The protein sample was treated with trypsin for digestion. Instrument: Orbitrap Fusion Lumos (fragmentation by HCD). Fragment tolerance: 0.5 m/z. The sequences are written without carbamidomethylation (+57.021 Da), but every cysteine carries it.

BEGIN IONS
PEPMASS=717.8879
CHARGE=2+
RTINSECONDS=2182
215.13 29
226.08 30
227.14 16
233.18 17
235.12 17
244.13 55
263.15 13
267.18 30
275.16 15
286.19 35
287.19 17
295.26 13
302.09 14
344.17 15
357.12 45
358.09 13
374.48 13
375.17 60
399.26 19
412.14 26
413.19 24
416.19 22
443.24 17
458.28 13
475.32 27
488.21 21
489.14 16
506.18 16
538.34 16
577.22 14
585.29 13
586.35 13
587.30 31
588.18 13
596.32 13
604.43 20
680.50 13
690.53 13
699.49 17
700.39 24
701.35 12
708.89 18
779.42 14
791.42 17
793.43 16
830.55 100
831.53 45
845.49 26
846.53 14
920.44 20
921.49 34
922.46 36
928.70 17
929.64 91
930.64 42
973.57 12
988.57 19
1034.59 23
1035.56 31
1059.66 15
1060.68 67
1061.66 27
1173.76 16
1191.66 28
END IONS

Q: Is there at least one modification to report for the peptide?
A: None.

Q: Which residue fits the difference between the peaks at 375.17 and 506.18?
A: A residue mass of 131.04, that of methionine (M), matches the observed gap of 131.01.

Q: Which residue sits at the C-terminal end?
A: Lysine, symbol K.

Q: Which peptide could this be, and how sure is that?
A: ENMMVLLETVKK
Posterior probability: 0.99
Next best: none

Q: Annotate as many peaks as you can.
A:
mz,ion
226.08,b2-H2O+
244.13,b2+
275.16,y2+
357.12,b3-H2O+
375.17,b3+
475.32,y4+
488.21,b4-H2O+
506.18,b4+
577.22,a5+
587.30,b5-H2O+
604.43,y5+
699.49,y6-H2O+
700.39,b6-H2O+
708.89,prec-H2O++
830.55,y7+
929.64,y8+
930.64,y8+ isotope
1060.68,y9+
1061.66,y9+ isotope
1191.66,y10+

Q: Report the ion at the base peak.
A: Ion: y7+. m/z: 830.55. Corresponds to the last 7 residues (LLETVKK), charge 1+.

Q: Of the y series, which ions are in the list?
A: y2, y4, y5, y7, y8, y9 and y10.

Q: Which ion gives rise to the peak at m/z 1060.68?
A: m/z 1060.68 is labelled y9+, which refers to the last 9 residues (MVLLETVKK), charge 1+.